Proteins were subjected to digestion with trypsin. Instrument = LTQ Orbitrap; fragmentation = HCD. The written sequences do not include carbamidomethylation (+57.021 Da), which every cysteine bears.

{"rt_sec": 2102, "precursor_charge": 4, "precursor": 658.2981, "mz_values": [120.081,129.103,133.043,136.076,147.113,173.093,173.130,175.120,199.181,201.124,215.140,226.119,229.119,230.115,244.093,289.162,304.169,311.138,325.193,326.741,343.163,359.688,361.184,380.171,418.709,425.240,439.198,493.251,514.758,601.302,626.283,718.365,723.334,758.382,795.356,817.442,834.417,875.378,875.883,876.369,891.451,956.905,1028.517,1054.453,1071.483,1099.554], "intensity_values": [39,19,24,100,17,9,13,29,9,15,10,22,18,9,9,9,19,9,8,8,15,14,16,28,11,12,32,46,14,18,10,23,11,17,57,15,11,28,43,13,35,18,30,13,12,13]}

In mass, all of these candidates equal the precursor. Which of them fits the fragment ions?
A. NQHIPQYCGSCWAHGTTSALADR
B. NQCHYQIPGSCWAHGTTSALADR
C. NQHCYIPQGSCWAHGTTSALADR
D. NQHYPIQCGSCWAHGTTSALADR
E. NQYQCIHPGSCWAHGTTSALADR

It is A, NQHIPQYCGSCWAHGTTSALADR. Totals of matched b and y ions: 15 for A, 9 for B, 10 for C, 11 for D and 9 for E.

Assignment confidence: 0.99
Assigned peaks: 133.04 C(cam) immonium, 136.08 Y immonium, 175.12 y1, 226.12 int(PQ), 359.69 b6 2+, 361.18 y3, 380.17 b3, 493.25 b4, 514.76 y10 2+, 718.37 b6, 723.33 y13 2+, 795.36 y15 2+, 834.42 y8, 875.38 y16 2+, 875.88 y16 2+ iso1, 891.45 y9, 956.91 y17 2+, 1028.52 y10, 1099.55 y11